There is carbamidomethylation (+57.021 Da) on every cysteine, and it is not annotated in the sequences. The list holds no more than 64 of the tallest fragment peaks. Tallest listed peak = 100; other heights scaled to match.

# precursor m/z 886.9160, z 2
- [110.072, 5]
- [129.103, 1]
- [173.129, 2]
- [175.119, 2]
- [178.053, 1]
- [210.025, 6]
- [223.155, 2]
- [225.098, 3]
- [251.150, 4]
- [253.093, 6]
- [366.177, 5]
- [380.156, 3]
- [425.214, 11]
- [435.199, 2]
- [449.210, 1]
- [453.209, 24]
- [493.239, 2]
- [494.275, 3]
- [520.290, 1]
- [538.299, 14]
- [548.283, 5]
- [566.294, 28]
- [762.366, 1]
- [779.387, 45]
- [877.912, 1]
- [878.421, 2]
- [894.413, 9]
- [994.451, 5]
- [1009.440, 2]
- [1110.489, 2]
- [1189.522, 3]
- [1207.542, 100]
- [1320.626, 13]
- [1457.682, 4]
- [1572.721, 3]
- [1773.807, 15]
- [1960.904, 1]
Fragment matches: {"110.072": "imm. H", "173.129": "a2", "175.119": "y1", "223.155": "int. HL-CO", "225.098": "int. DH-CO", "251.150": "int. HL", "253.093": "int. DH", "366.177": "int. DHL", "425.214": "a4", "435.199": "b4-H2O", "453.209": "b4", "538.299": "a5", "548.283": "b5-H2O", "566.294": "b5", "762.366": "y6-NH3", "779.387": "y6", "877.912": "prec-H2O++", "878.421": "prec-H2O++ isotope", "894.413": "y7", "994.451": "b9", "1009.440": "y8", "1110.489": "y9", "1189.522": "y10-H2O", "1207.542": "y10", "1320.626": "y11", "1457.682": "y12", "1572.721": "y13"}
Peptide matches:
1) TVDHLPTDDPFSLCR (99%)
Elemental formula: C76H117N21O26S
Mass error: -1.4 ppm
Intensity explained: 89%
Cleavages seen: 9 of 14
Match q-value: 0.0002
From protein: Uncharacterized protein (ACA1_076190, L8GNG8)
Organism: Acanthamoeba castellanii

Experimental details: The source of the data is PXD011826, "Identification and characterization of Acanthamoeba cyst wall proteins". The sample originates from Acanthamoeba castellanii str. Neff. The sample: strain: Neff; material: purified mature cyst walls. The protease here was trypsin.